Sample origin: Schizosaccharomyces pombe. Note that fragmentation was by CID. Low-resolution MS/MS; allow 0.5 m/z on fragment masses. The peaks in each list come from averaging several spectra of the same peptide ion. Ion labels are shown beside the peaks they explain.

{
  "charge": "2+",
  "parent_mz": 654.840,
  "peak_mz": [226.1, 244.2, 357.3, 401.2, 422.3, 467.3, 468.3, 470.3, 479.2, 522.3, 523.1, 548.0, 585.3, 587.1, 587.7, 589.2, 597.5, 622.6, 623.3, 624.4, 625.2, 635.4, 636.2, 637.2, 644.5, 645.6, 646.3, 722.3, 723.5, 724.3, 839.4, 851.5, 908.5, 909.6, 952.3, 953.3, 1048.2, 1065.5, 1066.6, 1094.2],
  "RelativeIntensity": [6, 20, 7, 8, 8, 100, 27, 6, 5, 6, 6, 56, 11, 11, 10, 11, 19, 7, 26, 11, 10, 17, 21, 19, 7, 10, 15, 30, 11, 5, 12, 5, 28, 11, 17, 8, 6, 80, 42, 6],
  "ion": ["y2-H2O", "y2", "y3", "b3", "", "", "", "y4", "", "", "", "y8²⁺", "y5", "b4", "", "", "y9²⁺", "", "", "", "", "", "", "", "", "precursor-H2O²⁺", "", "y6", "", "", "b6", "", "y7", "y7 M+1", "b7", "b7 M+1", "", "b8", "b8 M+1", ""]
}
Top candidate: DVWWHDIIPK
Certainty: 0.99
Competing matches: none
Modified residues: none
Monoisotopic mass: 1307.6663 Da
Explained intensity: 53%
Cleavages seen: 8 of 9
Protein's organism: Schizosaccharomyces pombe